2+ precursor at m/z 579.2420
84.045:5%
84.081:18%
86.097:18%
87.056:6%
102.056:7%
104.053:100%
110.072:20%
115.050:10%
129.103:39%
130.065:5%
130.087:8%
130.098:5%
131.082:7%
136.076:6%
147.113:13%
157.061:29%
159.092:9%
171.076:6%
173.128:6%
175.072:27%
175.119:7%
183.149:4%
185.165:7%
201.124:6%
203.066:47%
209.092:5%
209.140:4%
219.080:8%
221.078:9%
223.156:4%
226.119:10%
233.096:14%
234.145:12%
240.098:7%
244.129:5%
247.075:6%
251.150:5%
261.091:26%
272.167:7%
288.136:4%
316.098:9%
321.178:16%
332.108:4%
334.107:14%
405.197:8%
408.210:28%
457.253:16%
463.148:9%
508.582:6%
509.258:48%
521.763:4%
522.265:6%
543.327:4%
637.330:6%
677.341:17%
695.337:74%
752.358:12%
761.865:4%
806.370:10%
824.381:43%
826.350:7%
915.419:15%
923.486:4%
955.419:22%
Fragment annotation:
E-H2O immonium	84.045
K-NH3 immonium	84.081
E immonium	102.056
M immonium	104.053
y1-H2O	129.103
y1-NH3	130.087
y1	147.113
W immonium	159.092
a2	175.072
b2	203.066
int DM-CO	219.080
int ME-CO	233.096
y2	234.145
int DM	247.075
int ME	261.091
int WT	288.136
b3-H2O	316.098
y3	321.178
b3	334.107
y4	408.210
b4	463.148
y5	509.258
y6	695.337
y7-H2O	806.370
y7	824.381
y8	955.419
Plausible peptides:
#1 SDMEWTSSSK 99%
Molecular formula: C47H72N12O20S
Calculated monoisotopic mass: 1156.4707 Da
Mass error: -1.0 ppm
Matched intensity: 66%
Bonds covered: 8 of 9
Protein's organism: Homo sapiens
Measured neutral mass: 1156.469 Da
Order not fixed by the main ion series: S1-D2

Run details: The sample comes from Homo sapiens. Conditions of this sample: method: label-free. The proteins had been digested by trypsin. Fragmentation by HCD.